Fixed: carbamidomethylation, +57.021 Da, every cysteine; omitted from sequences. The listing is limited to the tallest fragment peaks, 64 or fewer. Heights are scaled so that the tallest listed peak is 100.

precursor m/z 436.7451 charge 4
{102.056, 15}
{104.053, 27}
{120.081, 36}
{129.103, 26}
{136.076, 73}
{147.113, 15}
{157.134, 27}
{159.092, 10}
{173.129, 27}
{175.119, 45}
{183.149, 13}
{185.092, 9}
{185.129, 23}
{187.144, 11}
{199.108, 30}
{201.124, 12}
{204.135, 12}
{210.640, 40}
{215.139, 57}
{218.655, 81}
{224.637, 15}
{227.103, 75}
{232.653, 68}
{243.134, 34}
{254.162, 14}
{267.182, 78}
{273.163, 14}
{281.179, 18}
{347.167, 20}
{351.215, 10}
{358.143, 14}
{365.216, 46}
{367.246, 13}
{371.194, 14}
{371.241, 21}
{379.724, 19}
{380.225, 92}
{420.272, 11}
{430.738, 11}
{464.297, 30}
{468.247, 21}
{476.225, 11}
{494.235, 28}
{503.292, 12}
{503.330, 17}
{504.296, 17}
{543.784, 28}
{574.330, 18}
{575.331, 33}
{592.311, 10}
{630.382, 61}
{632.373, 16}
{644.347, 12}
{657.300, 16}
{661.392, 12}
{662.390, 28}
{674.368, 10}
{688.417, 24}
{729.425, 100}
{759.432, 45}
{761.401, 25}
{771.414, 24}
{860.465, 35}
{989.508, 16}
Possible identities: {"LPRPPPPEMPESLRK": "very strong, 99%"}
Mods: none | Calculated mass: 1742.9502 Da | Share of listed intensity explained: 31% | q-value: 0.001 | Stretches of unproven order: L1-R3, S12-R14
What each peak is: 102.06 (imm E), 104.05 (imm M), 129.10 (y1-H2O), 147.11 (y1), 175.12 (b3-H2O++), 183.15 (a2), 232.65 (b4++), 281.18 (b5++), 351.22 (internal PRP), 358.14 (internal PEM), 365.22 (y6++), 367.25 (b3), 430.74 (y7++), 464.30 (b4), 503.33 (y4), 543.78 (y9++), 592.31 (y10++), 632.37 (y5), 729.43 (y6), 860.47 (y7), 989.51 (y8)

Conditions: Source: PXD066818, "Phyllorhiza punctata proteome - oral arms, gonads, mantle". Conditions of this sample: organism: Phyllorhiza punctata; material: mantle; setting: aquarium-maintained adults. Digestion was done with trypsin. The spectra were recorded on Q Exactive HF.